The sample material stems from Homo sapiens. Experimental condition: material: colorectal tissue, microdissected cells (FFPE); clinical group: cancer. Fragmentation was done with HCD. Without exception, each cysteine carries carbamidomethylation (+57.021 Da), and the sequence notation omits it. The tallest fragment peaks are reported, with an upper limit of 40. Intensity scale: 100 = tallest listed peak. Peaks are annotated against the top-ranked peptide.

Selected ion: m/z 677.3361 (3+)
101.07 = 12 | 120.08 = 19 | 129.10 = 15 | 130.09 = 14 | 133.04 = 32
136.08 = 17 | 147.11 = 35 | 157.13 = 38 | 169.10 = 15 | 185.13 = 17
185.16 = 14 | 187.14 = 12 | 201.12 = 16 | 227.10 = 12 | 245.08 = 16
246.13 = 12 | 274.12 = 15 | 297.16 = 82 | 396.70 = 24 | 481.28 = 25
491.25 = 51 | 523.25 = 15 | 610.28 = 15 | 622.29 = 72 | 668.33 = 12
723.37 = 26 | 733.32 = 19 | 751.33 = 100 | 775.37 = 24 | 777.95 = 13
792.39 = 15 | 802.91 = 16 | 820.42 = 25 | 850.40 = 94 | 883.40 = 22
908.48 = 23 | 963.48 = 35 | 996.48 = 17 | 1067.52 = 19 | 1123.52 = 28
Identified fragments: 101.07 immonium Q, 129.10 y1-H2O, 130.09 y1-NH3, 133.04 immonium C(cam), 147.11 y1, 157.13 a2, 169.10 internal-PA, 185.13 b2, 201.12 internal-SL, 227.10 internal-PE, 246.13 y5++, 274.12 internal-LC, 297.16 internal-PAQ, 481.28 b5, 491.25 y5, 523.25 internal-PAQPE, 610.28 y11-NH3++, 622.29 y6, 733.32 y7-H2O, 751.33 y7, 775.37 y14++, 850.40 y8, 963.48 y9, 1067.52 b10, 1123.52 y10
Possible peptides:
* ALPAQPESLCIVEMGGTEK (confident)
Formula: C86H144N22O30S2 | Bonds covered: 9 of 18 | Protein: Splicing factor 3B subunit 3 (SF3B3, Q15393) | Position in protein: 632-650 | Protein's organism: Homo sapiens | Measured neutral mass: 2028.986 Da